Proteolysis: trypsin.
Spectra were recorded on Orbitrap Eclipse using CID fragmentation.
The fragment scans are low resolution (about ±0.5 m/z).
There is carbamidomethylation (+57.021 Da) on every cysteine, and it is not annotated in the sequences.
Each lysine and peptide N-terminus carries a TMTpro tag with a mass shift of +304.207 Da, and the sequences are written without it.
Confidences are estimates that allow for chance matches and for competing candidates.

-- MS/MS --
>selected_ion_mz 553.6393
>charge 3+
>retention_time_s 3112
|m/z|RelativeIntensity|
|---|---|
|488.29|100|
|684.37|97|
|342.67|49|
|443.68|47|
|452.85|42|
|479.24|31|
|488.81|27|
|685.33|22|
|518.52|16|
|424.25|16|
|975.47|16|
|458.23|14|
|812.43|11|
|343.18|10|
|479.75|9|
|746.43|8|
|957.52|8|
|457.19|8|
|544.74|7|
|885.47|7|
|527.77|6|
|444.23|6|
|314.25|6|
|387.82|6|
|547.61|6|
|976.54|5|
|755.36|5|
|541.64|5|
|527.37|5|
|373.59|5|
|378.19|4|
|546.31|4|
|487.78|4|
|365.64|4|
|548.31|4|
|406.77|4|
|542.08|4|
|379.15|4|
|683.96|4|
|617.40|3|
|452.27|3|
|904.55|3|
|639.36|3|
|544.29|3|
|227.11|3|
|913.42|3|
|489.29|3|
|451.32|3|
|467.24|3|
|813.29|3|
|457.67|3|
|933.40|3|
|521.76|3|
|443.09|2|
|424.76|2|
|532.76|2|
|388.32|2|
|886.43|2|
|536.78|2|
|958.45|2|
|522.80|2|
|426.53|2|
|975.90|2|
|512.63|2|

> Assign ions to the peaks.
y_6²⁺: 342.67
y_7²⁺: 378.19
y_8²⁺: 406.77
b_5²⁺: 424.25
b_6-H2O²⁺: 443.68
b_6²⁺: 452.85
y_9²⁺: 457.19
y_4: 458.23
b_7-H2O²⁺: 479.24
b_7²⁺: 488.29
y_10²⁺: 521.76
b_8²⁺: 536.78
b_2: 546.31
b_3: 617.40
y_6: 684.37
y_6+i: 685.33
b_4: 746.43
y_7: 755.36
y_8: 812.43
y_8+i: 813.29
b_6: 904.55
y_9: 913.42
b_7-H2O: 957.52
b_7-H2O+i: 958.45
b_7: 975.47

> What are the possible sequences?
{"LQAETGAPEPVSR": 0.99}

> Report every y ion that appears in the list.
y4, y6, y7, y8, y9 and y10.

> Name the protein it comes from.
Mannosylglycerate hydrolase MGH1-like glycoside hydrolase domain-containing protein (KY5_0712, A0A291Q1W1), residues 242 to 254.